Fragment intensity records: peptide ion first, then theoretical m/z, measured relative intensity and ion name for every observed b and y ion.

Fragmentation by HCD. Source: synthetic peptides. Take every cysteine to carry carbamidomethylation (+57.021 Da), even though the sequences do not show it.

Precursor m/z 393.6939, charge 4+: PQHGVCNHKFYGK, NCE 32
  147.113 | 43 [y1]
  182.092 | 71 [b3++]
  204.134 | 100 [y2]
  210.603 | 28 [b4++]
  226.119 | 35 [b2]
  260.137 | 11 [b5++]
  321.684 | 15 [y5++]
  340.153 | 6 [b6++]
  353.503 | 29 [b9+++]
  363.178 | 25 [b3]
  367.198 | 71 [y3]
  384.859 | 4 [y9+++]
  390.214 | 17 [y6++]
  397.174 | 9 [b7++]
  402.526 | 10 [b10+++]
  403.866 | 8 [y10+++]
  420.199 | 34 [b4]
  447.235 | 12 [y7++]
  449.552 | 14 [y11+++]
  465.704 | 6 [b8++]
  475.888 | 5 [b12+++]
  492.238 | 7 [y12+++]
  514.266 | 90 [y4]
  519.267 | 23 [b5]
  527.250 | 61 [y8++]
  529.751 | 5 [b9++]
  576.785 | 7 [y9++]
  603.285 | 6 [b10++]
  605.295 | 29 [y10++]
  642.361 | 28 [y5]
  673.825 | 4 [y11++]
  679.298 | 13 [b6]
  779.420 | 7 [y6]
  793.341 | 13 [b7]

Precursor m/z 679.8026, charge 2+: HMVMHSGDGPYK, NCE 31
  147.113 | 13 [y1]
  269.107 | 100 [b2]
  310.176 | 11 [y2]
  368.175 | 46 [b3]
  464.250 | 41 [y4]
  476.692 | 9 [b9++]
  525.218 | 12 [b10++]
  611.273 | 31 [y11++]
  636.274 | 63 [b5]
  723.331 | 17 [y7]
  860.390 | 38 [y8]
  895.355 | 15 [b8]
  991.430 | 52 [y9]
  1090.499 | 90 [y10]
  1221.539 | 11 [y11]

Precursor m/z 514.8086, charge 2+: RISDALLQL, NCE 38
  132.102 | 17 [y1]
  260.160 | 6 [y2]
  357.224 | 1 [b3]
  373.245 | 1 [y3]
  472.251 | 33 [b4]
  543.289 | 49 [b5]
  656.373 | 100 [b6]
  769.457 | 57 [b7]
  897.515 | 6 [b8]

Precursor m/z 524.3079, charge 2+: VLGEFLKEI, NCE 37
  132.102 | 15 [y1]
  213.160 | 63 [b2]
  270.181 | 16 [b3]
  389.239 | 100 [y3]
  399.224 | 9 [b4]
  502.324 | 21 [y4]
  546.292 | 2 [b5]
  649.392 | 13 [y5]
  778.435 | 3 [y6]
  835.456 | 31 [y7]
  916.514 | 3 [b8]
  948.540 | 10 [y8]

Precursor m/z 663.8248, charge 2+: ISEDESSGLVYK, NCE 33
  147.113 | 34 [y1]
  201.123 | 76 [b2]
  310.176 | 65 [y2]
  330.166 | 5 [b3]
  409.245 | 36 [y3]
  445.193 | 9 [b4]
  522.329 | 9 [y4]
  574.235 | 2 [b5]
  579.350 | 25 [y5]
  666.382 | 35 [y6]
  753.414 | 65 [y7]
  805.321 | 9 [b8]
  882.457 | 49 [y8]
  918.405 | 3 [b9]
  997.484 | 68 [y9]
  1126.526 | 58 [y10]
  1213.558 | 100 [y11]

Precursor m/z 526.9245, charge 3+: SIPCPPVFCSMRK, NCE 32
  147.113 | 8 [y1]
  201.123 | 11 [b2]
  341.162 | 2 [y5++]
  414.696 | 3 [y6++]
  464.231 | 1 [y7++]
  512.757 | 12 [y8++]
  521.286 | 9 [y4]
  561.283 | 100 [y9++]
  641.299 | 10 [y10++]
  681.317 | 11 [y5]
  689.825 | 7 [y11++]
  828.385 | 9 [y6]
  927.454 | 3 [y7]
  1024.507 | 9 [y8]
  1121.559 | 20 [y9]

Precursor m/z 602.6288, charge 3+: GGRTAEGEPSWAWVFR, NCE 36
  175.119 | 26 [y1]
  271.151 | 5 [b3]
  322.187 | 17 [y2]
  372.199 | 2 [b4]
  421.256 | 31 [y3]
  428.201 | 3 [b9++]
  443.236 | 8 [b5]
  524.772 | 3 [y8++]
  572.279 | 26 [b6]
  607.335 | 74 [y4]
  629.300 | 31 [b7]
  678.372 | 78 [y5]
  758.343 | 100 [b8]
  864.452 | 50 [y6]
  942.428 | 17 [b10]
  951.484 | 44 [y7]

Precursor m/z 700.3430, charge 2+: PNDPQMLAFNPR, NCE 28
  212.103 | 32 [b2]
  272.172 | 22 [y2]
  327.130 | 100 [b3]
  359.206 | 2 [y6++]
  386.215 | 22 [y3]
  424.183 | 5 [b4]
  533.283 | 23 [y4]
  537.282 | 38 [y9++]
  552.241 | 10 [b5]
  594.795 | 10 [y10++]
  604.320 | 46 [y5]
  683.282 | 11 [b6]
  717.404 | 38 [y6]
  796.366 | 12 [b7]
  848.445 | 26 [y7]
  976.503 | 11 [y8]
  1073.556 | 80 [y9]
  1188.583 | 26 [y10]
  1302.626 | 9 [y11]